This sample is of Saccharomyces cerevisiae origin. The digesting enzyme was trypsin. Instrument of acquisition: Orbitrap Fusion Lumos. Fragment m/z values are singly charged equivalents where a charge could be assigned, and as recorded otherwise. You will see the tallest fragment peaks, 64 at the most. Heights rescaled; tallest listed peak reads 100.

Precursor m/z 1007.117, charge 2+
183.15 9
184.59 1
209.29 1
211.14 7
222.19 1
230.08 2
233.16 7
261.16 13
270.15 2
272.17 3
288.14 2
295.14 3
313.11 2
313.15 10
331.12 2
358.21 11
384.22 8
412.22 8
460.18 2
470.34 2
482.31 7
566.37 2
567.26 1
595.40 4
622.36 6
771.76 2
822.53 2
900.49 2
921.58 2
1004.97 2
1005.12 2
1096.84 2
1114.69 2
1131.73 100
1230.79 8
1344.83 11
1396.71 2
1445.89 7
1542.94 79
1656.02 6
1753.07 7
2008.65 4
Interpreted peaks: y10 1131.73, y14 1542.94, b2 261.16, y12 1344.83, b3 358.21, internal PTN 313.15, internal PL-CO 183.15, internal PTNV 412.22, y11 1230.79, y16 1753.07, a2 233.16, internal PL 211.14, y4 482.31, y13 1445.89, y15 1656.02, internal PLPTNV 622.36, y5 595.40, internal PTN-H2O 295.14, y2 272.17, y10^2 566.37, y8 921.58, y10-NH3 1114.69, y7 822.53
Suggested sequence: IFPLPTNVPIVNILPIPR
ID confidence: firm, 99%
Mods: none; Chemical formula: C98H161N23O22; Share of listed intensity explained: 89%; Protein match: Lethal(2) giant larvae protein homolog SRO7 (SRO7, Q12038); Location: 396-413; Taxon: Saccharomyces cerevisiae; Residues whose order the peaks leave open: I1-F2, P9-I10, N12-I13, P15-I16, P17-R18